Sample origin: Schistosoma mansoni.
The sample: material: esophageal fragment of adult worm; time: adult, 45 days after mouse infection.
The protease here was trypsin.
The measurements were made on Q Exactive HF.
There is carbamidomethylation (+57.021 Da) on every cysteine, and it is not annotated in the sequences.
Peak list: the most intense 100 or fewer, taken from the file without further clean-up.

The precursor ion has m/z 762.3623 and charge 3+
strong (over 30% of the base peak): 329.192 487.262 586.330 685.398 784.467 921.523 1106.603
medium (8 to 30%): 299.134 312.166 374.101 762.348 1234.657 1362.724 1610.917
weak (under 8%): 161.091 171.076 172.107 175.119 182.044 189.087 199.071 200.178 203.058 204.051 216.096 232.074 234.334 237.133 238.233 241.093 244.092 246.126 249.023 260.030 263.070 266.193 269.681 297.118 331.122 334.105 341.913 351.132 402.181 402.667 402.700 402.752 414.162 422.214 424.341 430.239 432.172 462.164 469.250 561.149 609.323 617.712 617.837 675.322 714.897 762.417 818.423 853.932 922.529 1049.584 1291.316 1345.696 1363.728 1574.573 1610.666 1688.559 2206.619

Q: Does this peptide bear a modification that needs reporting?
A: Yes. To be listed: oxidation on M5.

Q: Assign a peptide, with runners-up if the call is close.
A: TSQDM[+15.9949]ACLQQGQHVVVGTPGR (confidence 0.99)

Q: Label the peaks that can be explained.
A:
a2 161.091
b2-H2O 171.076
y1 175.119
b2 189.087
int(SQ) 216.096
int(AC) 232.074
int(HV) 237.133
int(QD) 244.092
int(DM[+15.9949]) 263.070
b3-H2O 299.134
y3-NH3 312.166
y3 329.192
int(SQD) 331.122
int(DM[+15.9949]A) 334.105
int(CLQ) 402.181
b4-H2O 414.162
int(GQHV) 422.214
y4 430.239
b4 432.172
int(QDM[+15.9949]A) 462.164
y5-H2O 469.250
y5 487.262
y6 586.330
y12-NH3^2+ 609.323
y12^2+ 617.837
y7 685.398
y8 784.467
y15^2+ 818.423
y16^2+ 853.932
y9 921.523
y9 isotope 922.529
y10 1049.584
y11 1106.603
y12 1234.657
y13-NH3 1345.696
y13 1362.724
y13 isotope 1363.728

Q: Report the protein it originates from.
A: RNA helicase (G4LXB6), residues 127 to 147.

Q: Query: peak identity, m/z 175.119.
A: m/z 175.119 is assigned as y1, that is, the last residue (R), charge 1+.

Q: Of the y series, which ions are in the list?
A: y1, y3, y4, y5, y6, y7, y8, y9, y10, y11, y12, y13, y15 and y16.